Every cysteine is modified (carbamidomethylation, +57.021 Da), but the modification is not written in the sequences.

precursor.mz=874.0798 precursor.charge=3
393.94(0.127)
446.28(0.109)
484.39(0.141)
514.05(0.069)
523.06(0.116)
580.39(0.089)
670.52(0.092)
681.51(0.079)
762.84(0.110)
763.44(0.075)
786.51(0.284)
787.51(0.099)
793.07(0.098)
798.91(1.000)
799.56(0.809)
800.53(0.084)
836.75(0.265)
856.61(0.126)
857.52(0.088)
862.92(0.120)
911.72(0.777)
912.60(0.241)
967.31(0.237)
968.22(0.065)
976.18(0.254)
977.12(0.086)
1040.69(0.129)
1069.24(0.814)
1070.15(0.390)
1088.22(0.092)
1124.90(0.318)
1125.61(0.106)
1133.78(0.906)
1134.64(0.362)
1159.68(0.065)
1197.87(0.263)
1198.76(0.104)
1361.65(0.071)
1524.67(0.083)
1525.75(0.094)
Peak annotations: 393.94: y7^2, 446.28: y4, 484.39: b4, 514.05: y9-H2O^2, 523.06: y9^2, 580.39: y10^2, 670.52: b6, 681.51: y12^2, 762.84: y13^2, 786.51: y7, 787.51: y7+i, 798.91: y21^3, 799.56: b7, 800.53: b7+i, 836.75: y22^3, 862.92: y15^2, 911.72: y16^2, 976.18: y17^2, 1040.69: y18^2, 1069.24: y19^2, 1088.22: b19^2, 1133.78: y20^2, 1159.68: y10, 1197.87: y21^2, 1361.65: y12, 1524.67: y13, 1525.75: y13+i
Ranked matches:
1) LLKEGEEPTVYSDDEEPKDEAAR (confidence 99%)
Elemental formula: C111H174N28O45
Calculated monoisotopic mass: 2619.2188 Da
Precursor error: -0.5 ppm
Matched intensity: 76%
Bond coverage: 14 of 22
Order not shown by the fragments: T9-V10, S12-D13, P17-D19, E20-R23

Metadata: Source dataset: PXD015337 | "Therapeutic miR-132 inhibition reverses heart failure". The sample was obtained from Rattus norvegicus. The sample: material: neonatal rat cardiomyocytes, membrane protein fraction. Enzyme used for proteolysis: trypsin. Instrument | Orbitrap Fusion Lumos. Expect fragment mass errors of up to 0.5 m/z.